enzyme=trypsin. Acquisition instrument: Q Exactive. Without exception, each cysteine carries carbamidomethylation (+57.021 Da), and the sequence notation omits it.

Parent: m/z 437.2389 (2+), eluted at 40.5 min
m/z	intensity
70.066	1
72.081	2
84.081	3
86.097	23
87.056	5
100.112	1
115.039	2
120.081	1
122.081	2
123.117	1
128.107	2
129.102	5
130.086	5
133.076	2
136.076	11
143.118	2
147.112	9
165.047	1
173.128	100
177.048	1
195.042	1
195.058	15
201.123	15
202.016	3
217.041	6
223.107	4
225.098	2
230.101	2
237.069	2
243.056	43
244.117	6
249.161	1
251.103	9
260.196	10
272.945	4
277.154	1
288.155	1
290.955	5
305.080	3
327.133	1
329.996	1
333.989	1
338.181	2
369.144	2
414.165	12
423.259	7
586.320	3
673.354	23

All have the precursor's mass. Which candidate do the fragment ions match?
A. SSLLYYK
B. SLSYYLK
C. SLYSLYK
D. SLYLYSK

Option B, SLSYYLK. Ion types: b and y; matched: 3 for A, 7 for B, 4 for C and 3 for D.

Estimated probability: 0.98
Peak identities:
- a(2), 173.128
- y(5), 673.354
- imm. L/I, 86.097
- b(2), 201.123
- internal SYY, 414.165
- imm. Y, 136.076
- y(2), 260.196
- internal SY, 251.103
- y(1), 147.112
- y(3), 423.259
- y(1)-H2O, 129.102
- y(1)-NH3, 130.086
- internal SY-CO, 223.107
- imm. K-NH3, 84.081
- y(4), 586.320
- b(3), 288.155
- internal YL-CO, 249.161
- internal YY, 327.133
- internal YL, 277.154